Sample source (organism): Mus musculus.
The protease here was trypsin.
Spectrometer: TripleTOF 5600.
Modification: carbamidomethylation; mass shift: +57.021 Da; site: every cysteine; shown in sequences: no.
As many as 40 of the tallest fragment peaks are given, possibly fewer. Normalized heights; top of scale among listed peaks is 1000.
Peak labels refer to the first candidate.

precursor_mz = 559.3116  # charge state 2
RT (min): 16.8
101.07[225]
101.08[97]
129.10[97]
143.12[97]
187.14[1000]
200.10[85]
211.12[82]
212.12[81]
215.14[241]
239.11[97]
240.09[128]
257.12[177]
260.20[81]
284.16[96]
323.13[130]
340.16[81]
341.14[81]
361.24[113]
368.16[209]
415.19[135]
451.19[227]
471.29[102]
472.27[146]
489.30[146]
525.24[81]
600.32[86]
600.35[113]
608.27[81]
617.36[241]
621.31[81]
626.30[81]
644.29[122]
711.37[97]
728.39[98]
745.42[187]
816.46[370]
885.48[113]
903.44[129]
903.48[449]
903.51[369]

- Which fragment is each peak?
  y2 260.20
y3 361.24
y4 489.30
y5 617.36
y6 745.42
y7 816.46
y8 903.48
b2 215.14
y4-H2O 471.29
y4-NH3 472.27
y5-NH3 600.32
y6-NH3 728.39
y8-H2O 885.48
b3-H2O 284.16
a2 187.14
AQ internal 200.10
QQ internal 257.12
imm. Q 101.07

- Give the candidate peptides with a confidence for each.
  #1 TLSAQQQTLK 99%

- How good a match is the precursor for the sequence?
  Theory gives m/z 559.3142; the error is then -4.7 ppm.

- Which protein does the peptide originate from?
  Spermatogenesis-associated protein 20 (Spata20, Q80YT5), residues 697 to 706.